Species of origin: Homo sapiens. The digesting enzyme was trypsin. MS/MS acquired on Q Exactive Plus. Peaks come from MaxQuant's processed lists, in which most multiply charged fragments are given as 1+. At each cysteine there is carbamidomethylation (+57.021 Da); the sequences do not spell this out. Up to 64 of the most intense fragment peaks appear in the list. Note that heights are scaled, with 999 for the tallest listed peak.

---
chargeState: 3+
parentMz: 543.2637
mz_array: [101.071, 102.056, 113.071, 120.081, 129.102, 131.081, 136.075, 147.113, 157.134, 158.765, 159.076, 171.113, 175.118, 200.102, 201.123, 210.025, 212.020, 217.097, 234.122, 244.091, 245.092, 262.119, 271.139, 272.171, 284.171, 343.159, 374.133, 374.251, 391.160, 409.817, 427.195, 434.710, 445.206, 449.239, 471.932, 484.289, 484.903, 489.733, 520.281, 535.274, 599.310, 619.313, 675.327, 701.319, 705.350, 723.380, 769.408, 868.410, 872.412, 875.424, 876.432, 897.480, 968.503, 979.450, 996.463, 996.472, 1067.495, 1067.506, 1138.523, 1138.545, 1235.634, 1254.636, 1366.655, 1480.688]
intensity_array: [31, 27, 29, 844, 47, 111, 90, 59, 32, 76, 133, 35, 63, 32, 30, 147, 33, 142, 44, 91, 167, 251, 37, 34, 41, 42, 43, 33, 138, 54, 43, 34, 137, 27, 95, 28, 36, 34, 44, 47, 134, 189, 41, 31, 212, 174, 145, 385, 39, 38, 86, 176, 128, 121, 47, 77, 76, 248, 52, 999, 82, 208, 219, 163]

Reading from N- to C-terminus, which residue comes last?
Arginine, R.

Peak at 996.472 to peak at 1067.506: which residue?
The interval measures 71.034 and matches alanine (A), residue mass 71.037.

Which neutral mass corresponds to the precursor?
1626.769 Da, i.e. (m/z − 1.00728) × 3.

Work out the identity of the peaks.
y1 +R 175.12 | y3 +KA 374.25 | y6 +SED 705.35 | y7 +Y 868.41 | y7++ 434.71 | y8 +Q 996.47 | y9 +A 1067.51 | y10 +A 1138.55 | y11++ +V 619.31 | y12 +E 1366.66 | y13 +N 1480.69 | b2 +FN 262.12 | b3 +E 391.16 | y8-NH3 979.45 | y8-H2O++ 489.73 | b2-NH3 245.09 | b3-NH3 374.13 | a2 234.12 | int VA 171.11 | int AQ 200.10 | int NE 244.09 | int AAQ 271.14 | int NEV 343.16 | immonium Q 101.07 | immonium E 102.06 | immonium F 120.08 | immonium Y 136.08

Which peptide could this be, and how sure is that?
FNEVAAQYSEDKAR - very strong

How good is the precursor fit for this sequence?
The calculated value is m/z 543.2619, and the resulting error is +3.4 ppm.

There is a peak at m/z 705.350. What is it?
m/z 705.350 is y6: the last 6 residues (SEDKAR), charge 1+.

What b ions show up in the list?
b2 and b3.